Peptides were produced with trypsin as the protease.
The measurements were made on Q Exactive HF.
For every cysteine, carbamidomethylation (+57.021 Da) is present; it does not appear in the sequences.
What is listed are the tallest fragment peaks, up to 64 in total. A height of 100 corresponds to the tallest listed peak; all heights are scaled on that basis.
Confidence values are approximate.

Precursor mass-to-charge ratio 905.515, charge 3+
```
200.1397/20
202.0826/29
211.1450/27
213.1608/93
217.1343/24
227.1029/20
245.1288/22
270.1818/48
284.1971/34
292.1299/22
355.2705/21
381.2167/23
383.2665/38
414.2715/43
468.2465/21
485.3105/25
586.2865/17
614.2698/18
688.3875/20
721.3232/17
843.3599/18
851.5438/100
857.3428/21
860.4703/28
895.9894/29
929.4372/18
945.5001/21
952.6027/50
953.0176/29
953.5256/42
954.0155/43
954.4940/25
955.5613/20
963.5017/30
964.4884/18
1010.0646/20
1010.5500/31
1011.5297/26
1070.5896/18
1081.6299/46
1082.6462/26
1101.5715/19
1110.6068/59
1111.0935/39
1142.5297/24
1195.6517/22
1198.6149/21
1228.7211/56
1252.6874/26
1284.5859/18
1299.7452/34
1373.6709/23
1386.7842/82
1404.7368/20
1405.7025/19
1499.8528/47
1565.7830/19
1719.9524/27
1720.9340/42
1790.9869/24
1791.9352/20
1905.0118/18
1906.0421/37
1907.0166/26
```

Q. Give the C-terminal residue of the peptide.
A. Lysine, K.

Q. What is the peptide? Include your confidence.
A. IVLGLSNINAGYLSAFETPLRPGALK, probability 98%

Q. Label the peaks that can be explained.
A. [(213.16, "b2"), (270.18, "int(VLG)"), (284.20, "int(LGL)"), (292.13, "int(AGY)"), (355.27, "a4"), (383.27, "b4"), (485.31, "y5"), (851.54, "y8"), (860.47, "y16^2+"), (895.99, "y17^2+"), (952.60, "y9"), (953.02, "y18^2+"), (953.53, "y18^2+ isotope"), (1081.63, "y10"), (1101.57, "y21-NH3^2+"), (1228.72, "y11"), (1299.75, "y12"), (1386.78, "y13"), (1499.85, "y14"), (1719.95, "y16"), (1790.99, "y17"), (1905.01, "y18")]

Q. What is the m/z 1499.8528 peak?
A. Ion y14 is the peak at m/z 1499.8528: the last 14 residues (LSAFETPLRPGALK), charge 1+.

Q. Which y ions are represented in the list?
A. y5, y8, y9, y10, y11, y12, y13, y14, y16, y17 and y18.

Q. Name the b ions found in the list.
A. b2 and b4.